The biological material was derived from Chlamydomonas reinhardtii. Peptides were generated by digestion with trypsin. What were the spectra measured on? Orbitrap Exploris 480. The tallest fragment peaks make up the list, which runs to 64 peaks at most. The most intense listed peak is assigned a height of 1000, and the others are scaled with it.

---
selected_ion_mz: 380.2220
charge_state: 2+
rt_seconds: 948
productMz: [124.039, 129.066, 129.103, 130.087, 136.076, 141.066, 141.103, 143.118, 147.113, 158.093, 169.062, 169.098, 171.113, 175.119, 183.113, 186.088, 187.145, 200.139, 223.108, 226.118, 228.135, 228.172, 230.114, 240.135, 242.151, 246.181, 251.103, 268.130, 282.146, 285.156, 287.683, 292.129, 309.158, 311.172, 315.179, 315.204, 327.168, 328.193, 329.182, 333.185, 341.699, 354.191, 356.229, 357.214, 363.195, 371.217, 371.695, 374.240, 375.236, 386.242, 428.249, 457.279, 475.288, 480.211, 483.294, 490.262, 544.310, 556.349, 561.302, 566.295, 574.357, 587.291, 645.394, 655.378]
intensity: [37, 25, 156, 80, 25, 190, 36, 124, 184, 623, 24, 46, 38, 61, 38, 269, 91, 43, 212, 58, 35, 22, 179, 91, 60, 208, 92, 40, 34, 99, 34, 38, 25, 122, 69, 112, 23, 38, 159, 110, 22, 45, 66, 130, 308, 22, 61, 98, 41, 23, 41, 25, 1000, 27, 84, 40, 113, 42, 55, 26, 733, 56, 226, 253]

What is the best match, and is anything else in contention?
NAVTQVK, 0.99

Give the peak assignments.
147.113 = y1; 246.181 = y2; 374.240 = y3; 475.288 = y4; 574.357 = y5; 287.683 = y5 2+; 645.394 = y6; 186.088 = b2; 285.156 = b3; 129.103 = y1-H2O; 130.087 = y1-NH3; 228.172 = y2-H2O; 356.229 = y3-H2O; 357.214 = y3-NH3; 457.279 = y4-H2O; 556.349 = y5-H2O; 169.062 = b2-NH3; 268.130 = b3-NH3; 158.093 = a2; 371.217 = prec-H2O 2+; 143.118 = AV-CO internal; 171.113 = AV internal; 200.139 = QV-CO internal; 228.135 = QV internal; 230.114 = TQ internal; 311.172 = VTQ-H2O internal; 329.182 = VTQ internal; 428.249 = VTQV internal

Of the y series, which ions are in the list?
y1, y2, y3, y4, y5 and y6.